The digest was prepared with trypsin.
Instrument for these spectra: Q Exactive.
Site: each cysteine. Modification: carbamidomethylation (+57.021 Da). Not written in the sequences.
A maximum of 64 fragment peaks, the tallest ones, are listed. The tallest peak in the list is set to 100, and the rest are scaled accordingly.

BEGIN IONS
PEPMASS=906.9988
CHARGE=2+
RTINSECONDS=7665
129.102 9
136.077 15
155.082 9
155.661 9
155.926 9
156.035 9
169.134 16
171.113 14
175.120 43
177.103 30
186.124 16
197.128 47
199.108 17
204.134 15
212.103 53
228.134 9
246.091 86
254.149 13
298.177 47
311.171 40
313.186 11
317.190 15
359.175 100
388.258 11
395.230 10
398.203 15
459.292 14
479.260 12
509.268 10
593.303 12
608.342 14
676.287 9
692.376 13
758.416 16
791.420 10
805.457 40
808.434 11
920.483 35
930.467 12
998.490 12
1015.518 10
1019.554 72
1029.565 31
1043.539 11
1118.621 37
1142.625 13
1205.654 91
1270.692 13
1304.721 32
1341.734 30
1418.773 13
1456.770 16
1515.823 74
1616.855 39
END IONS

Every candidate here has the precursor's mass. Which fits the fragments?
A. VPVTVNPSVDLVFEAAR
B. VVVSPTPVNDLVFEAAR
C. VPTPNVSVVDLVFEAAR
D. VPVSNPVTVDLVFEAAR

Answer: C
Matching b and y ions: 9 for A, 6 for B, 19 for C and 9 for D.

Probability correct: 99%
Marked peaks: 169.134 = a2+; 171.113 = int(PT-CO); 175.120 = y1+; 197.128 = b2+; 199.108 = int(PT); 212.103 = int(PN); 298.177 = b3+; 311.171 = int(PNV); 317.190 = y3+; 395.230 = b4+; 398.203 = int(PNVS); 509.268 = b5+; 593.303 = y5+; 608.342 = b6+; 692.376 = y6+; 758.416 = y14++; 805.457 = y7+; 920.483 = y8+; 1019.554 = y9+; 1118.621 = y10+; 1205.654 = y11+; 1304.721 = y12+; 1418.773 = y13+; 1515.823 = y14+; 1616.855 = y15+